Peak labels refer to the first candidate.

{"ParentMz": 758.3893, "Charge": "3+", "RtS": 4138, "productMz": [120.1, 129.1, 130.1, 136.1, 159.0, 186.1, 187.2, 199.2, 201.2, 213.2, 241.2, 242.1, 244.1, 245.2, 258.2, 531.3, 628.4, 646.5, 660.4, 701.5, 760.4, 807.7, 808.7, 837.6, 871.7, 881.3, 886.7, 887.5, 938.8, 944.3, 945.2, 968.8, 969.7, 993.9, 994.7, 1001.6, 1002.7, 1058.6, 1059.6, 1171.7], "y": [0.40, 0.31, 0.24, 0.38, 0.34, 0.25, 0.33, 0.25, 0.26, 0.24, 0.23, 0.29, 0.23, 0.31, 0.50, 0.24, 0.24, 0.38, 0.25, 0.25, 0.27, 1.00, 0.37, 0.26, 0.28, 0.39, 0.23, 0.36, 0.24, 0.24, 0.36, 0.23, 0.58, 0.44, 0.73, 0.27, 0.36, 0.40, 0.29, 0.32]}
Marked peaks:
mz,ion
531.3,y4
646.5,y5
887.5,y7
1001.6,y8
1058.6,y9
1171.7,y10
807.7,y14^2
881.3,y15^2
1002.7,y17^2
701.5,y18^3
660.4,b5
242.1,a2
120.1,Imm-F
1059.6,y9 isotope
Possible sequences:
- [+57.0215]-DPENFPFVVLGNKIDLENR, probability 0.35
- DPE[+57.0215]NFPFVVLGNKIDLENR, probability 0.25
Positional isomers that this scan does not fully resolve.

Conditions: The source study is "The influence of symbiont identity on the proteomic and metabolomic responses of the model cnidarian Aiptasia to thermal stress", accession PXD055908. Sampled organism(s): Exaiptasia diaphana. Sample details: material: host tissue fraction (symbionts removed). Protein cleavage by trypsin. Tandem mass spectra were obtained on Orbitrap Fusion Lumos by means of HCD fragmentation. Expect fragment mass errors of up to 0.5 m/z.